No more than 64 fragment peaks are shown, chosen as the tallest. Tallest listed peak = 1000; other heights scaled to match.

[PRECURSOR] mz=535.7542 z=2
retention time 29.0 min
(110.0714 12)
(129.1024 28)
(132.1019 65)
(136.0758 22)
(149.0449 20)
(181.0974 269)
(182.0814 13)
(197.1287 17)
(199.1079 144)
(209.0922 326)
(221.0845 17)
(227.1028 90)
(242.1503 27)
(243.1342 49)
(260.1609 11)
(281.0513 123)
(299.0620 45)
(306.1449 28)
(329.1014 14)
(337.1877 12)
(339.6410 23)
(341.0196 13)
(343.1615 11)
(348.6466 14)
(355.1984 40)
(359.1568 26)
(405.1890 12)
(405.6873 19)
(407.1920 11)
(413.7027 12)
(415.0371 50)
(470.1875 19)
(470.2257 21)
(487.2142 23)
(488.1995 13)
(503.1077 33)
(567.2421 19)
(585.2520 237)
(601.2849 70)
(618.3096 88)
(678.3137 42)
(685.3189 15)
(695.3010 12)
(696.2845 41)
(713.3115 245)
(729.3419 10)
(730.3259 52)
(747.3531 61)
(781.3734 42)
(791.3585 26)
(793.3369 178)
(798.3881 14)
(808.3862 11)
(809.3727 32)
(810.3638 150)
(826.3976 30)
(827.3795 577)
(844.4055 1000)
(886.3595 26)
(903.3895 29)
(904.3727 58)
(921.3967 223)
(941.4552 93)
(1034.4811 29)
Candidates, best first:
* EPPEKDDQL [0.99]
PTMs: none; Elemental formula: C45H71N11O19; Monoisotopic mass: 1069.4928 Da; Cleavages seen: 6 of 8; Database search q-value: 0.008; Protein: Proline-rich acidic protein 1 (PRAP1, Q96NZ9); Precursor neutral mass: 1069.494 Da
Explained peaks: 844.4055 y7+; 827.3795 y7-NH3+; 209.0922 b2-H2O+; 713.3115 int. PEKDDQ; 585.2520 int. PEKDD; 921.3967 b8-H2O+; 793.3369 b7-H2O+; 199.1079 a2+; 941.4552 y8+; 227.1028 b2+; 618.3096 y5+; 601.2849 y5-NH3+; 132.1019 y1+; 747.3531 y6+; 730.3259 y6-NH3+; 243.1342 y2-NH3+; 678.3137 b6-H2O+; 355.1984 int. PEK; 826.3976 y7-H2O+; 306.1449 b3-H2O+; 242.1503 y2-H2O+; 359.1568 int. KDD; 487.2142 int. KDDQ; 470.2257 int. PEKD; 488.1995 int. EKDD; 413.7027 y7-H2O++; 337.1877 int. PEK-H2O; 260.1609 y2+; 729.3419 y6-H2O+

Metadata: Species sampled: Homo sapiens. Sample conditions: material: primary tumor tissue (large intestine); clinical group: colorectal adenocarcinoma; extract: HLA class I peptides (W6/32 immunoprecipitation). Was there a digestion step? No, the peptides were measured without protease treatment. The mass spectrometer used for acquisition was Orbitrap Ascend.